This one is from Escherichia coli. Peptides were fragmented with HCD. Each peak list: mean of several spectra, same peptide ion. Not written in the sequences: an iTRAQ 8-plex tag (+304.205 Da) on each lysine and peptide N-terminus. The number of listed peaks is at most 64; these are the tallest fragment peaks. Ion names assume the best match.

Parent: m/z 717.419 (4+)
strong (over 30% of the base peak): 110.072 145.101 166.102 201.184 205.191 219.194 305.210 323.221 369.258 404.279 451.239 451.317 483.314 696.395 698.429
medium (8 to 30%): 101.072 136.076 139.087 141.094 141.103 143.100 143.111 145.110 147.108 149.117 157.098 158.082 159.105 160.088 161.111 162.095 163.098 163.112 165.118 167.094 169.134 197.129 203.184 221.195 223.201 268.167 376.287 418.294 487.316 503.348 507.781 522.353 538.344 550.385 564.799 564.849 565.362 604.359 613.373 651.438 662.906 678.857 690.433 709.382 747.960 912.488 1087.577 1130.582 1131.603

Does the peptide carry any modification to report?
Modifications to report: none.

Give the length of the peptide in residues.
Peptide length = 18 residues.

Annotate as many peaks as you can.
m/z 451.317: y1+ +K
m/z 550.385: y2+ +V
m/z 651.438: y3+ +T
m/z 369.258: b1++ +K
m/z 483.314: b3++ +VE
m/z 564.849: b4++ +Y
m/z 613.373: b5++ +P
m/z 662.906: b6++ +V
m/z 698.429: b7++ +A
m/z 747.960: b8++ +V
m/z 268.167: PVA internal
m/z 110.072: H immonium
m/z 136.076: Y immonium
m/z 305.210: intact tag

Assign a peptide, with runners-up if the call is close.
KVEYPVAVVEGHNNATVK [0.99]

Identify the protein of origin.
Molybdate-binding protein ModA (modA, P37329), residues 217 to 234.